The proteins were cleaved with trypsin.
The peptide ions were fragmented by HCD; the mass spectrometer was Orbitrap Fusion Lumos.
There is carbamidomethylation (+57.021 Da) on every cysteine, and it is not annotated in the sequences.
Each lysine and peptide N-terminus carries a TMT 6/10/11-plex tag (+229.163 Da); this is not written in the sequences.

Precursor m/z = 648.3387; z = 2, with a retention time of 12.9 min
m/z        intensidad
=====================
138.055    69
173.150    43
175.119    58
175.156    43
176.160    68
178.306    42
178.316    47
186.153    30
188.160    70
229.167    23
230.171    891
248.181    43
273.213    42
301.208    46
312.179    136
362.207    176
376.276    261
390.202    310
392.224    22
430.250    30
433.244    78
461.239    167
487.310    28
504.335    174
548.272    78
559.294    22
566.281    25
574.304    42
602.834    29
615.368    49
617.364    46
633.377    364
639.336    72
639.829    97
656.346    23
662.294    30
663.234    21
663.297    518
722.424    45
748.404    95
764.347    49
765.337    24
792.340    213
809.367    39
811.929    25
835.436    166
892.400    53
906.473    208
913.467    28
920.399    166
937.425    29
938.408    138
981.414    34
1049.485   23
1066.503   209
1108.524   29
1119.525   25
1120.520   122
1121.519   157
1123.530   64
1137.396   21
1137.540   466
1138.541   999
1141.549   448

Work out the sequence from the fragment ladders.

Given a precursor m/z of 648.3387 and a charge of 2+, the neutral mass equals 1294.663 Da.

Take water plus a proton (19.018) as the start and read the y series from the C-terminus:
y1 376.276: +357.258 = K(+229.16)
y2 504.335: +128.059 = Q
y3 633.377: +129.042 = E
y4 748.404: +115.027 = D
y5 835.436: +87.032 = S
y6 906.473: +71.037 = A
Interval from the last y ion to the full peptide (MH+): 389.20 = C(+57.02) with the terminal +229.16

Reading from the N-terminal end, the b series starts at a proton (1.007):
b1 390.202: +389.195 = C(+57.02) with the terminal +229.16
b2 461.239: +71.037 = A
b3 548.272: +87.033 = S
b4 663.297: +115.025 = D
b5 792.340: +129.043 = E
b6 920.399: +128.059 = Q
MH+ less water exceeds the last b ion by 357.26, corresponding to K(+229.16)

Matched peptide: CASDEQK. Calculated mass: 1294.659 Da.

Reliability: confident
Assignments: cleaved tag at 230.171 | a1 at 362.207 | y1 at 376.276 | b1 at 390.202 | a2 at 433.244 | b2 at 461.239 | y2-NH3 at 487.310 | y2 at 504.335 | b3 at 548.272 | y3-H2O at 615.368 | y3 at 633.377 | prec-H2O²⁺ at 639.336 | prec-NH3²⁺ at 639.829 | b4 at 663.297 | y4 at 748.404 | a5 at 764.347 | b5 at 792.340 | y5 at 835.436 | a6 at 892.400 | y6 at 906.473 | b6 at 920.399